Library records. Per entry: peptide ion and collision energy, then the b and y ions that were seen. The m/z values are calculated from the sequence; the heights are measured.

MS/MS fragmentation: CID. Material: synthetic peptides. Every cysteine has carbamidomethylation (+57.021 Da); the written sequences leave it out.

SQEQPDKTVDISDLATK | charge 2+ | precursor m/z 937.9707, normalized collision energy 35
'1728.829': 4 "b16"
'1659.844': 3 "y15"
'1627.781': 15 "b15"
'1556.744': 10 "b14"
'1530.801': 2 "y14"
'1443.660': 36 "b13"
'1402.742': 100 "y13"
'1328.633': 8 "b12"
'1305.690': 7 "y12"
'1241.601': 18 "b11"
'1190.663': 27 "y11"
'1128.517': 55 "b10"
'1062.568': 37 "y10"
'1013.490': 13 "b9"
'961.520': 17 "y9"
'914.421': 9 "b8"
'894.455': 8 "y16 2+"
'864.918': 6 "b16 2+"
'862.452': 25 "y8"
'830.425': 22 "y15 2+"
'814.394': 6 "b15 2+"
'813.374': 5 "b7"
'778.876': 4 "b14 2+"
'765.904': 13 "y14 2+"
'747.425': 65 "y7"
'722.334': 13 "b13 2+"
'701.875': 14 "y13 2+"
'685.279': 5 "b6"
'664.820': 2 "b12 2+"
'634.341': 25 "y6"
'621.304': 4 "b11 2+"
'595.835': 3 "y11 2+"
'564.762': 3 "b10 2+"
'547.309': 7 "y5"
'473.199': 10 "b4"
'432.282': 25 "y4"
'431.729': 1 "y8 2+"
'345.140': 8 "b3"
'319.198': 7 "y3"

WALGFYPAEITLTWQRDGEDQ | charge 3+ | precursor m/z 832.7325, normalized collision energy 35
'1463.757': 3 "b13"
'1362.709': 6 "b12"
'1348.613': 3 "y11"
'1249.625': 3 "b11"
'1247.565': 2 "y10"
'1175.561': 52 "b20 2+"
'1155.556': 2 "y20 2+"
'1148.578': 8 "b10"
'1134.481': 12 "y9"
'1120.037': 13 "y19 2+"
'1118.047': 100 "b19 2+"
'1063.495': 9 "y18 2+"
'1053.526': 17 "b18 2+"
'1035.493': 9 "b9"
'1034.984': 9 "y17 2+"
'1033.433': 17 "y8"
'1025.015': 20 "b17 2+"
'967.502': 66 "b16 2+"
'961.450': 8 "y16 2+"
'906.451': 16 "b8"
'879.918': 10 "y15 2+"
'847.354': 16 "y7"
'795.873': 9 "y13 2+"
'738.361': 13 "b6"
'731.352': 7 "y12 2+"
'719.295': 56 "y6"
'674.810': 13 "y11 2+"
'624.286': 3 "y10 2+"
'575.298': 12 "b5"
'567.744': 5 "y9 2+"
'563.194': 15 "y5"
'517.220': 5 "y8 2+"
'448.167': 2 "y4"
'428.229': 2 "b4"
'424.181': 3 "y7 2+"
'391.146': 2 "y3"
'371.208': 2 "b3"
'262.103': 7 "y2"
'258.124': 2 "b2"

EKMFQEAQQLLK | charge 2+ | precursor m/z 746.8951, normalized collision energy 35
'1346.677': 44 "b11"
'1235.645': 100 "y10"
'1233.593': 38 "b10"
'1120.509': 19 "b9"
'1104.605': 100 "y9"
'992.451': 19 "b8"
'957.536': 75 "y8"
'864.392': 12 "b7"
'829.478': 88 "y7"
'793.355': 12 "b6"
'700.435': 75 "y6"
'682.374': 69 "y11 2+"
'673.842': 25 "b11 2+"
'664.312': 25 "b5"
'629.398': 38 "y5"
'618.326': 19 "y10 2+"
'617.300': 25 "b10 2+"
'560.758': 12 "b9 2+"
'552.806': 6 "y9 2+"
'536.254': 31 "b4"
'501.340': 31 "y4"
'415.243': 19 "y7 2+"
'389.185': 31 "b3"
'373.281': 25 "y3"
'260.197': 25 "y2"
'258.145': 12 "b2"

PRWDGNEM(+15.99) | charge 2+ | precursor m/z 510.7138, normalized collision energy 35
'923.368': 2 "y7"
'855.374': 100 "b7"
'767.266': 15 "y6"
'726.332': 52 "b6"
'612.289': 12 "b5"
'581.187': 5 "y5"
'555.267': 49 "b4"
'466.160': 18 "y4"
'462.187': 4 "y7 2+"
'440.240': 13 "b3"
'428.191': 25 "b7 2+"
'409.139': 5 "y3"
'363.670': 4 "b6 2+"
'295.096': 14 "y2"
'278.137': 4 "b4 2+"
'254.161': 22 "b2"
'166.053': 42 "y1"

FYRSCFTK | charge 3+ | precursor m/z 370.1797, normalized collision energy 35
'481.232': 100 "y7 2+"
'399.700': 42 "y6 2+"
'395.229': 4 "y3"
'357.655': 1 "b5 2+"
'311.139': 3 "b2"
'277.640': 2 "b4 2+"
'248.160': 1 "y2"
'234.124': 2 "b3 2+"

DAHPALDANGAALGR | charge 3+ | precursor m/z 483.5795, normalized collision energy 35
'962.433': 2 "b10"
'905.411': 2 "b9"
'791.368': 8 "b8"
'720.331': 13 "b7"
'658.363': 4 "y7"
'637.810': 2 "b14 2+"
'631.834': 2 "y13 2+"
'609.299': 28 "b13 2+"
'605.304': 6 "b6"
'563.304': 1 "y12 2+"
'552.757': 33 "b12 2+"
'544.320': 72 "y6"
'517.239': 55 "b11 2+"
'492.220': 2 "b5"
'487.299': 5 "y5"
'453.209': 21 "b9 2+"
'422.717': 2 "y9 2+"
'416.262': 100 "y4"
'396.188': 19 "b8 2+"
'365.204': 2 "y8 2+"
'360.669': 3 "b7 2+"
'345.224': 47 "y3"
'329.685': 6 "y7 2+"
'324.130': 15 "b3"
'272.664': 3 "y6 2+"
'244.153': 2 "y5 2+"
'232.140': 19 "y2"
'208.634': 4 "y4 2+"
'175.119': 1 "y1"

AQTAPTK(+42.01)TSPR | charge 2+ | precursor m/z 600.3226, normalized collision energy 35
'1000.542': 33 "y9"
'928.473': 2 "b9"
'899.495': 26 "y8"
'841.441': 3 "b8"
'828.457': 100 "y7"
'740.394': 4 "b7"
'731.405': 2 "y6"
'630.357': 2 "y5"
'570.288': 1 "b6"
'564.804': 2 "y10 2+"
'500.775': 14 "y9 2+"
'460.251': 9 "y4"
'450.251': 4 "y8 2+"
'414.732': 10 "y7 2+"
'372.188': 15 "b4"
'359.204': 6 "y3"
'301.151': 9 "b3"
'272.172': 4 "y2"
'200.103': 9 "b2"

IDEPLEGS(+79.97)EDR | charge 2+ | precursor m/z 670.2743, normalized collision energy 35
'1226.457': 3 "y10"
'1165.430': 2 "b10"
'1111.430': 4 "y9"
'1050.403': 1 "b9"
'982.388': 100 "y8"
'885.335': 14 "y7"
'772.251': 4 "y6"
'754.362': 24 "b7"
'697.340': 23 "b6"
'643.208': 42 "y5"
'613.732': 5 "y10 2+"
'586.187': 7 "y4"
'568.298': 18 "b5"
'556.219': 38 "y9 2+"
'491.698': 38 "y8 2+"
'455.214': 6 "b4"
'443.171': 22 "y7 2+"
'419.188': 3 "y3"
'386.629': 1 "y6 2+"
'358.161': 36 "b3"
'290.146': 5 "y2"
'229.118': 24 "b2"

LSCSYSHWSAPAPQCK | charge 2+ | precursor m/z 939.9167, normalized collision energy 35
'1732.721': 2 "b15"
'1572.690': 6 "b14"
'1518.679': 6 "y13"
'1431.647': 8 "y12"
'1347.579': 70 "b12"
'1276.542': 3 "b11"
'1268.584': 31 "y11"
'1181.552': 39 "y10"
'1179.489': 65 "b10"
'1108.452': 32 "b9"
'1044.493': 47 "y9"
'1021.420': 41 "b8"
'883.375': 13 "y15 2+"
'866.864': 8 "b15 2+"
'858.414': 57 "y8"
'839.859': 23 "y14 2+"
'835.340': 25 "b7"
'786.849': 2 "b14 2+"
'771.382': 35 "y7"
'759.843': 3 "y13 2+"
'722.819': 1 "b13 2+"
'716.327': 6 "y12 2+"
'700.345': 100 "y6"
'698.281': 3 "b6"
'674.293': 2 "b12 2+"
'634.796': 2 "y11 2+"
'611.249': 2 "b5"
'603.292': 7 "y5"
'591.280': 2 "y10 2+"
'532.255': 99 "y4"
'448.186': 3 "b4"
'307.143': 15 "y2"

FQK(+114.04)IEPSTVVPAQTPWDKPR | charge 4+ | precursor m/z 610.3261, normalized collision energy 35
'1144.600': 1 "b9"
'944.484': 2 "b7"
'857.452': 1 "b6"
'839.949': 15 "y15 2+"
'798.426': 2 "y6"
'791.423': 6 "y14 2+"
'770.412': 1 "b13 2+"
'764.410': 4 "y19 3+"
'760.399': 35 "b5"
'747.907': 13 "y13 2+"
'721.723': 16 "y18 3+"
'697.383': 23 "y12 2+"
'647.849': 27 "y11 2+"
'641.011': 2 "y17 3+"
'631.356': 7 "b4"
'622.338': 15 "b10 2+"
'598.315': 98 "y10 2+"
'572.803': 24 "b9 2+"
'560.302': 100 "y15 3+"
'549.788': 3 "y9 2+"
'527.951': 1 "y14 3+"
'523.269': 6 "b8 2+"
'518.272': 4 "b3"
'515.294': 1 "y4"
'514.270': 7 "y8 2+"
'498.940': 4 "y13 3+"
'472.745': 5 "b7 2+"
'465.258': 1 "y12 3+"
'450.240': 4 "y7 2+"
'432.235': 5 "y11 3+"
'429.229': 8 "b6 2+"
'400.267': 2 "y3"
'399.716': 12 "y6 2+"
'380.703': 17 "b5 2+"
'366.861': 5 "y9 3+"
'276.134': 5 "b2"
'200.637': 1 "y3 2+"

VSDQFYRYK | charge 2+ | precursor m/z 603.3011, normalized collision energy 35
'1106.526': 5 "y8"
'1059.489': 17 "b8"
'1019.495': 13 "y7"
'904.468': 14 "y6"
'896.426': 18 "b7"
'776.409': 40 "y5"
'740.325': 4 "b6"
'629.341': 42 "y4"
'577.262': 9 "b5"
'553.767': 100 "y8 2+"
'530.248': 3 "b8 2+"
'510.251': 63 "y7 2+"
'466.277': 24 "y3"
'452.737': 40 "y6 2+"
'448.717': 9 "b7 2+"
'430.193': 42 "b4"
'388.708': 1 "y5 2+"
'310.176': 10 "y2"
'302.135': 5 "b3"
'187.108': 4 "b2"